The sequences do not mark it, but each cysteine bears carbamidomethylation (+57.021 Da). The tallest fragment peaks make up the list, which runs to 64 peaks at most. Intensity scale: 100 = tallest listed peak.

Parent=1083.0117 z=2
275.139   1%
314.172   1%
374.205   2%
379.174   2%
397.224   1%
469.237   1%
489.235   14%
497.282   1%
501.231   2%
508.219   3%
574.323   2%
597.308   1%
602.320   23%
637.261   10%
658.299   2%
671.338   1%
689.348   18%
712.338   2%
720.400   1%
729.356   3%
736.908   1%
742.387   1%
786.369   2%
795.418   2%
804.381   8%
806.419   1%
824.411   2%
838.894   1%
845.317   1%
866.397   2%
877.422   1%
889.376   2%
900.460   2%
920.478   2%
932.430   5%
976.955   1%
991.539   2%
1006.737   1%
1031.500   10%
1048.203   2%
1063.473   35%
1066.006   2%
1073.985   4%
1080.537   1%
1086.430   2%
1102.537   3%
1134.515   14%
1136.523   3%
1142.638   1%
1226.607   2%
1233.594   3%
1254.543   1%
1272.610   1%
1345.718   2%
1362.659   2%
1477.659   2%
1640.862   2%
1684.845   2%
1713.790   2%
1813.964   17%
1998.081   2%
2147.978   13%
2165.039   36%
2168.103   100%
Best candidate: (fo)-FVVDLSDQVAPTDIEEGM(ox)R
How sure: highly likely, 90%
Competing matches: none
Chemical formula: C92H145N23O35S
Calculated mass: 2163.9994 Da
Precursor mass error: +4.4 ppm
Intensity explained: 41%
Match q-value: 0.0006
Protein match: 26S proteasome regulatory subunit 7 (Psmc2, P46471)
Taxon: Mus musculus
Stretches of unproven order: F1-V2, P11-I14, G17-R19
Peak labels:
b2 275.139
VVD internal 314.172
b3 374.205
y3 379.174
b4 489.235
y4 508.219
a5 574.323
b5 602.320
y5 637.261
b6-H2O 671.338
b6 689.348
b7-H2O 786.369
b7 804.381
y15++ 838.894
b8 932.430
b9 1031.500
y9 1063.473
precursor-H2O++ 1073.985
b10 1102.537
y10 1134.515
y11 1233.594

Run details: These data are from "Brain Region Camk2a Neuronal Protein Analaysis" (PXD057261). This one is from Mus musculus. Cleavage enzyme: trypsin. The data come from timsTOF Pro.